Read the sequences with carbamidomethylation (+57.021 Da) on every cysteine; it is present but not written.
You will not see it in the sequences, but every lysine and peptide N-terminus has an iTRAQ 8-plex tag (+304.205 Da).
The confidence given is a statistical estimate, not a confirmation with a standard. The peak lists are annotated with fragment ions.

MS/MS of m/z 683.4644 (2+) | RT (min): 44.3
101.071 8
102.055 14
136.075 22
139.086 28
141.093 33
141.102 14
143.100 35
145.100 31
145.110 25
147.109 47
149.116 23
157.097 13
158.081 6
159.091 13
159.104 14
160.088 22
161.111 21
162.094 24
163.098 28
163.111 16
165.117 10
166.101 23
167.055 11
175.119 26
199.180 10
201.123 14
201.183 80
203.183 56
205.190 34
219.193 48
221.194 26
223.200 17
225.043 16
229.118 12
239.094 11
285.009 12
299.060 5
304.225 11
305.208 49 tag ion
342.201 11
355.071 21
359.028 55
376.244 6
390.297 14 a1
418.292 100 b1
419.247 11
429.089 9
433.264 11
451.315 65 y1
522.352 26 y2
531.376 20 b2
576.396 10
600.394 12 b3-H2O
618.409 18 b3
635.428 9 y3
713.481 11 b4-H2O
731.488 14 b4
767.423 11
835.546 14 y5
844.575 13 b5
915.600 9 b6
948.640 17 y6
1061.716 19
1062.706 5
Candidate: ILSLLAK
Confidence: weak
Also possible: LLSILAK, weak
Neutral mass: 1364.914 Da

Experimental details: Sample source (organism): Microcystis aeruginosa. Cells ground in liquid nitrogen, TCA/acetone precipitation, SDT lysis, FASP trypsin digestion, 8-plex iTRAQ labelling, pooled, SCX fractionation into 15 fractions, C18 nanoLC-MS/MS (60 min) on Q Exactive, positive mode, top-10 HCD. For digestion, trypsin was used. Note that the data were acquired on Q Exactive HF with HCD fragmentation.